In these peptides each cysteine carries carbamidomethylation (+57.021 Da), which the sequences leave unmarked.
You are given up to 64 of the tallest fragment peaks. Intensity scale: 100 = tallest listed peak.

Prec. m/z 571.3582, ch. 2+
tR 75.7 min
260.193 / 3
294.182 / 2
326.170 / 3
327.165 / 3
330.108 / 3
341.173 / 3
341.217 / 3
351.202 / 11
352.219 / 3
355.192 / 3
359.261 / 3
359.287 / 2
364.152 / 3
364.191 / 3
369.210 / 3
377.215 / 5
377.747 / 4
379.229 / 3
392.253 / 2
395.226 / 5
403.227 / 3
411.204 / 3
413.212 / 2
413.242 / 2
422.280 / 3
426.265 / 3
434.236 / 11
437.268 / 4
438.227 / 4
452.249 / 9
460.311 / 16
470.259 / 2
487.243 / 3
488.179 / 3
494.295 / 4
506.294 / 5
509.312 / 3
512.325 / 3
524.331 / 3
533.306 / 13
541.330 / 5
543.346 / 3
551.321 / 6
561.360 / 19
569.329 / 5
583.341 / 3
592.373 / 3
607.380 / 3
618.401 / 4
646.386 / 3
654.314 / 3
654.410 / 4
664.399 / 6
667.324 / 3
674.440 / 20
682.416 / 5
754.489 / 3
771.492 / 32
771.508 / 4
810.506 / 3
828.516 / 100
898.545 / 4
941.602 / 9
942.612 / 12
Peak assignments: y2 260.19, y3 359.26, int GPLT 369.21, y4 460.31, y5-18 543.35, y5 561.36, b7-18 664.40, y6 674.44, b7 682.42, y7 771.49, y8-18 810.51, y8 828.52, y9 941.60
Peptide matches: {"SLIGPLTTVLK": 0.99}
Mass error: -8.7 ppm | Explained intensity: 51% | Bonds covered: 8 of 10 | From protein: Fibulin-1 (fbln1, A0A8D0D4E3) | Protein positions: 652-662 | Precursor neutral mass: 1140.702 Da | Residues whose order the peaks leave open: S1-L2, L10-K11

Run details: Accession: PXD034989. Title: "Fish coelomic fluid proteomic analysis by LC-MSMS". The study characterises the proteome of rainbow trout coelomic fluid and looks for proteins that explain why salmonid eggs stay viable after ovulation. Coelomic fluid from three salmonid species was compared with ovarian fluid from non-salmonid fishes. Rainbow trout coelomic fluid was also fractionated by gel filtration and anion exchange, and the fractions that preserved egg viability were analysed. The protein sample was treated with trypsin for digestion. Acquired on timsTOF Pro.